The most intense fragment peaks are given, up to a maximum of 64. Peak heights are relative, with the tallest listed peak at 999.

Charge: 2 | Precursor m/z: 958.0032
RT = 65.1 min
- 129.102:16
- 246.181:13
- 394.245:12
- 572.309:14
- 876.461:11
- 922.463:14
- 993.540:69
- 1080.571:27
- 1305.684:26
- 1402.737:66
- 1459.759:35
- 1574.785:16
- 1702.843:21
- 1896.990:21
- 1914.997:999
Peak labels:
246.18 y2 +KV
572.31 y4 +YY
993.54 y8
1080.57 y9 +S
1305.68 y11 +PQ
1402.74 y12 +P
1459.76 y13 +G
1574.79 y14 +D
1702.84 y15 +Q
922.46 b9
1915.00 p
Best match: IVQDGPPQSPPNIYYKV
Match probability: 0.99
Modified residues: none
Elemental formula: C89H135N21O26
Error: +1.6 ppm
Backbone bonds with an ion: 9 of 16
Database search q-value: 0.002
Protein match: Ephrin-B3 (EFNB3, Q15768)
Observed mass: 1913.992 Da
Residues whose order the peaks leave open: I1-V2, P7-Q8, P10-I13, K16-V17

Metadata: Species sampled: Homo sapiens. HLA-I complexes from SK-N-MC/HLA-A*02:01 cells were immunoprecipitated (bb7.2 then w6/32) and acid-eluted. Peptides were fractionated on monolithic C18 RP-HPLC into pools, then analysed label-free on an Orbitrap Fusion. Sample details: run type: fraction series; strain: SK-N-MC expressing HLA-A*02:01; material: cells; health: Ewing sarcoma; treatment: untreated; extract: HLA class I peptides (bb7.2 immunoprecipitation); fraction: 10. The experiment did not involve protease digestion of the sample. The spectra were recorded on Orbitrap Fusion.